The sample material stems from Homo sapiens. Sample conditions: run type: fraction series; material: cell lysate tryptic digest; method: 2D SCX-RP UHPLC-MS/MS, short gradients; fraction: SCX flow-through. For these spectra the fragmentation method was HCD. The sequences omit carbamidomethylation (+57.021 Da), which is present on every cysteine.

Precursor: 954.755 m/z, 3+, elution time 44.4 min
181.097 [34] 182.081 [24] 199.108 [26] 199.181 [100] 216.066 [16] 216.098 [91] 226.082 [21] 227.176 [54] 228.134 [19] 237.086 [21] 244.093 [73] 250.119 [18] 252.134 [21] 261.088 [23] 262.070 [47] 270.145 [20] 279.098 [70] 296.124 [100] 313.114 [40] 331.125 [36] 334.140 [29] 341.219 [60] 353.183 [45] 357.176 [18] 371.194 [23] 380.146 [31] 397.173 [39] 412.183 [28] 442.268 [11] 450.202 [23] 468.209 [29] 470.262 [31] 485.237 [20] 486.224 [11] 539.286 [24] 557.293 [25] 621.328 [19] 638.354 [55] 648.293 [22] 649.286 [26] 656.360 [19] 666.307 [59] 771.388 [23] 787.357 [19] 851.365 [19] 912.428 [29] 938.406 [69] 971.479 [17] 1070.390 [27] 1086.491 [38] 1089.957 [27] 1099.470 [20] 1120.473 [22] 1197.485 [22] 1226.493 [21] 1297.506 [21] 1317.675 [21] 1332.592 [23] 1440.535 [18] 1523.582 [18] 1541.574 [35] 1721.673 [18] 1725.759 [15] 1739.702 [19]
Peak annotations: int. TP-H2O 181.097; y1 182.081; int. TP 199.108; a2 199.181; int. TN 216.098; int. NE-H2O 226.082; b2 227.176; int. IN 228.134; int. NE 244.093; int. PTA-H2O 252.134; int. ME 261.088; int. PTA 270.145; y2-NH3 279.098; y2 296.124; int. NES-H2O 313.114; int. NES 331.125; b3 341.219; int. INE 357.176; int. TPTA 371.194; y3-NH3 380.146; y3 397.173; a4 442.268; y4-H2O 450.202; y4 468.209; b4 470.262; int. PTATN 485.237; b5-H2O 539.286; b5 557.293; b6-H2O 638.354; y6-H2O 648.293; y6-NH3 649.286; b6 656.360; y6 666.307; b7 771.388; b10 1086.491; b21-H2O++ 1089.957; y11-NH3 1120.473
Sequences that fit:
* LINESVDEADMENAGHPSADTPTATNY (near certain, 99%)
Mods: none
Formula: C118H180N32O49S
Share of listed intensity explained: 67%
Source protein: Ran-binding protein 3 (RANBP3, Q9H6Z4)
Taxon: Homo sapiens
Measured neutral mass: 2861.243 Da
Stretches of unproven order: E8-D10, M11-T21, P22-T23